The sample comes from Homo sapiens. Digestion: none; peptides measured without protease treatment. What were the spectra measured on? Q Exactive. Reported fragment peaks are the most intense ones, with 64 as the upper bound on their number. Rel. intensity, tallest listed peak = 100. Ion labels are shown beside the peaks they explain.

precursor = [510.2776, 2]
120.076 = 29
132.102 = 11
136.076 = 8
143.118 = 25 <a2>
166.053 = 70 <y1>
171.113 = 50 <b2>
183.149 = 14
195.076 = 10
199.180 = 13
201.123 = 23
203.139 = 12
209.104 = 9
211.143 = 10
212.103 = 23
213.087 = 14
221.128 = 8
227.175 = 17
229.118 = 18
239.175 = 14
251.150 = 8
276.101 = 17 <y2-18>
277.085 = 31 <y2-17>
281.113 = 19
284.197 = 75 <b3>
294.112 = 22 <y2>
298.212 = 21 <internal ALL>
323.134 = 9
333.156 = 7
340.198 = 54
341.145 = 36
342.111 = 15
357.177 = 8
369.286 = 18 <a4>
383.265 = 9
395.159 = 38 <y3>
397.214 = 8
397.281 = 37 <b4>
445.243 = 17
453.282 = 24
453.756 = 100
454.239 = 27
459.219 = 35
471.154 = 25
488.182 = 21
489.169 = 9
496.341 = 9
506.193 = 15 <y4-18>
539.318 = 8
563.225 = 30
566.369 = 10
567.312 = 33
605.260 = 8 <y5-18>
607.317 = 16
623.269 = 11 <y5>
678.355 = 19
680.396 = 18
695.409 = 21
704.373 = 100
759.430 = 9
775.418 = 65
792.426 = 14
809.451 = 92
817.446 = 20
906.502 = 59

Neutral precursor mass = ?
First m/z − 1.00728, then × 2: 1018.541 Da.

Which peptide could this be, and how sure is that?
VALLVETQM[Oxidation]
Conf.: 99%
Likely also present: IPNEIIHAL, charge 2, m/z 510.30; its peaks: y1 132.102, y2 203.139, b2 211.143, y3 340.198, y4 453.282, y5 566.369, b5 567.312, b6 680.396, y6 695.409, y7 809.451, y8 906.502